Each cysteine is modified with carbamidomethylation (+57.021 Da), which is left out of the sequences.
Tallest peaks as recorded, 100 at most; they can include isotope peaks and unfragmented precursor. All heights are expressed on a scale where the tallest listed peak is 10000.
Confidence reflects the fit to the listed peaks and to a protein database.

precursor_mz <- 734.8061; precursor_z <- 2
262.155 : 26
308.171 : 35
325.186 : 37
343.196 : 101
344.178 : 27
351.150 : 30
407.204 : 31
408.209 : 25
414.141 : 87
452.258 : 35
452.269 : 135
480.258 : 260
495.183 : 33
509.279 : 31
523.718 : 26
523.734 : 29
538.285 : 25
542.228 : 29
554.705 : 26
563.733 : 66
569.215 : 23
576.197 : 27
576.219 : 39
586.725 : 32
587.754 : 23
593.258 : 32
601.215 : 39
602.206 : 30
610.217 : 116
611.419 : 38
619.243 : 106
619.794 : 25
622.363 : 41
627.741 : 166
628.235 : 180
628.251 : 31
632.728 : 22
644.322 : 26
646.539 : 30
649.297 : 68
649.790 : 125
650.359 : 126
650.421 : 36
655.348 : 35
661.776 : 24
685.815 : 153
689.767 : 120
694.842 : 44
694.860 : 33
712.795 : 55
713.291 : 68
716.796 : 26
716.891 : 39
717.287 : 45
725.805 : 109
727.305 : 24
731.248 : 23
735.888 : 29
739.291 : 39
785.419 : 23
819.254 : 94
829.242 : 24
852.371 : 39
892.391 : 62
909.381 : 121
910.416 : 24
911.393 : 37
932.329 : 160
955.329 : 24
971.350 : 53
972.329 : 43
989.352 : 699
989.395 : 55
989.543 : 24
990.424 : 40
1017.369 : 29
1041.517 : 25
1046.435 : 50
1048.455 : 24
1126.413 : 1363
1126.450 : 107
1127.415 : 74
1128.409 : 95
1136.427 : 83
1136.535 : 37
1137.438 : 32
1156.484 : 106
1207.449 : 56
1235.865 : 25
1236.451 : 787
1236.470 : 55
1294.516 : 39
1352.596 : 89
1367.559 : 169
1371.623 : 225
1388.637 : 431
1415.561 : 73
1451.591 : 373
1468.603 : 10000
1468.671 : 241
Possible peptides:
1. TLQHGLY(ph)Y(ph)ASR 0.90
Modified residues: phosphorylation on Y7 and phosphorylation on Y8
Molecular formula: C59H91N17O23P2
Monoisotopic mass: 1467.5949 Da
Mass error: +1.9 ppm
Protein's organism: Homo sapiens
Neutral mass: 1467.598 Da
Order not fixed by the main ion series: S10-R11
Fragment annotation: y2 (262.155) | internal-HGL (308.171) | b3-H2O (325.186) | b3 (343.196) | internal-GLY(ph) (414.141) | b4 (480.258) | y7++ (495.183) | y8-H2O++ (554.705) | y4 (576.219) | a6 (622.363) | y9++ (627.741) | b6 (650.359) | precursor-H3PO4++ (685.815) | precursor-H2O++ (725.805) | y5 (819.254) | y6 (932.329) | y7-H2O (971.350) | y7-NH3 (972.329) | y7 (989.352) | y8 (1126.413) | y8 M+1 (1127.415) | y8 M+2 (1128.409) | b8 (1136.427) | b8 M+1 (1137.438) | b9 (1207.449) | y9-H2O (1236.451) | y10 (1367.559) | precursor (1468.603)

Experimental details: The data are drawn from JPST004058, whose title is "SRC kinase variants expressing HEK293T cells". The material is from Homo sapiens. Sample conditions: strain: HEK293T; material: cell lysate; extract: TiO2 phosphopeptide enrichment. Enzymatic digestion was performed using trypsin.